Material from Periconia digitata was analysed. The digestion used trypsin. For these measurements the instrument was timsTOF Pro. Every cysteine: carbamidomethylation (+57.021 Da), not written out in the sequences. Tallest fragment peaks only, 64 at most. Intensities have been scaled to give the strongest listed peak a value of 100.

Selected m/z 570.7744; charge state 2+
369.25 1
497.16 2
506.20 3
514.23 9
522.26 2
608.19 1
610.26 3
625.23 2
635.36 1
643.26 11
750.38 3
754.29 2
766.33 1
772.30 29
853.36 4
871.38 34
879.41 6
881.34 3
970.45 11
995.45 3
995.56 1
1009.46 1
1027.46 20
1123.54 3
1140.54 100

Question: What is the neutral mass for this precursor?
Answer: 1139.534 Da, obtained as 2 × (m/z − 1.00728).

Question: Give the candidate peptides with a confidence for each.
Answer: IGVVEHDEDK
Confidence: firm

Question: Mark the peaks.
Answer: 1140.54: precursor, 871.38: y7, 772.30: y6, 1027.46: y9, 970.45: y8, 643.26: y5, 514.23: y9^2+, 879.41: b8, 853.36: y7-H2O, 750.38: b7, 506.20: y4, 754.29: y6-H2O, 497.16: int HDED, 369.25: b4, 1009.46: y9-H2O

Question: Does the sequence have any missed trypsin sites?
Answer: It has none.

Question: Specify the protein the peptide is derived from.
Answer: 40S ribosomal protein S19 (PDIGIT_LOCUS10971, A0A9W4UKX2), residues 110 to 119.